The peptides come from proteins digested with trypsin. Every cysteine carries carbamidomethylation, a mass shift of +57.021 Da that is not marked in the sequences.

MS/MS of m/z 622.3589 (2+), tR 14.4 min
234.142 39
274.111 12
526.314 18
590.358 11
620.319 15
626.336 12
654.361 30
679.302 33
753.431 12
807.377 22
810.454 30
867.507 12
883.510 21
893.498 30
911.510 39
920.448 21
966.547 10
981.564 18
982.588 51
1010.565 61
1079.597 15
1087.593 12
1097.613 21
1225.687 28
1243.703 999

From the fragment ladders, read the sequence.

The precursor at m/z 622.3589, charge 2+, has a neutral mass of 1242.703 Da.

Reading from the N-terminal end, the b series starts at a proton (1.007):
b 526.314: +525.307 = a stretch that the mass alone does not identify
b 654.361: +128.047 = Q
b 753.431: +99.070 = V
b 810.454: +57.023 = G
b 911.510: +101.056 = T
b 1010.565: +99.055 = V
b 1097.613: +87.048 = S
(MH+ - H2O) less the final b ion: 128.09 = K

Result: (525.307 Da)QVGTVSK, incomplete where a mass is shown.

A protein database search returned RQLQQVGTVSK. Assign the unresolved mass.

RQLQ weighs 525.302, for the gap of 525.307.
The peptide's calculated mass is 1242.704 Da.

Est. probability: 99%
Peak identities:
ion	m/z
y2	234.142
b4	526.314
y6	590.358
b5	654.361
b6	753.431
b7	810.454
a8	883.510
b8-H2O	893.498
b8	911.510
b9	1010.565
b10-H2O	1079.597
y10	1087.593
b10	1097.613
prec	1243.703